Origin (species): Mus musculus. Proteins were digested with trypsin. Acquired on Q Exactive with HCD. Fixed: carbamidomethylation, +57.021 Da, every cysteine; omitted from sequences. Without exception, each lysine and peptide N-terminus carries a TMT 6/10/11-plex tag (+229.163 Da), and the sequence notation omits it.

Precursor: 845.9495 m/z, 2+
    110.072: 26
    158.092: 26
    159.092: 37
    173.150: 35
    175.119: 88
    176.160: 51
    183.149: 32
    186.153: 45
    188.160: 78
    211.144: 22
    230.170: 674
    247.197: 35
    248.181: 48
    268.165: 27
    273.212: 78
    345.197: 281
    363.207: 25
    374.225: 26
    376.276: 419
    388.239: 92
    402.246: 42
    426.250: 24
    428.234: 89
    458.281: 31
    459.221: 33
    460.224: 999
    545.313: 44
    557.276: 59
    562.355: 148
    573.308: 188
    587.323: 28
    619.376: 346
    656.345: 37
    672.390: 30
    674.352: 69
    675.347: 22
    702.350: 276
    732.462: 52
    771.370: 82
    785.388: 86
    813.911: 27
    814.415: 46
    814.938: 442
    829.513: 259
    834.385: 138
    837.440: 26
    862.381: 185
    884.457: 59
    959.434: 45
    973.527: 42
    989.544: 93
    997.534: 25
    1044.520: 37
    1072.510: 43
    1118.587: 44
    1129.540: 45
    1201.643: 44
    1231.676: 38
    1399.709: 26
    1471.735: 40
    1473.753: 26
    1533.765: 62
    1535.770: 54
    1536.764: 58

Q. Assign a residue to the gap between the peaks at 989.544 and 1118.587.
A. Observed difference: 129.043. Matching residue: glutamate (E). Residue mass: 129.043.

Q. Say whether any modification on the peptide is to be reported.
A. The answer is no.

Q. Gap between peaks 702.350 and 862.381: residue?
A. The peaks are 160.031 apart, matching cysteine (C) with carbamidomethylation with residue mass 160.031.

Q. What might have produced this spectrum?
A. DDIECPLGWK (confidence 0.99)

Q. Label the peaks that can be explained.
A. 159.092 imm(W), 183.149 int PL-CO, 211.144 int PL, 230.170 cleaved tag, 268.165 int PLG, 345.197 b1, 376.276 y1, 460.224 b2, 545.313 a3, 562.355 y2, 573.308 b3, 619.376 y3, 674.352 a4, 702.350 b4, 732.462 y4, 829.513 y5, 834.385 a5, 837.440 p-NH3^2+, 862.381 b5, 959.434 b6, 989.544 y6, 1044.520 a7, 1072.510 b7, 1118.587 y7, 1129.540 b8, 1231.676 y8

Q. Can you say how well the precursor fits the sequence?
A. +2.5 ppm, based on a calculated m/z of 845.9474.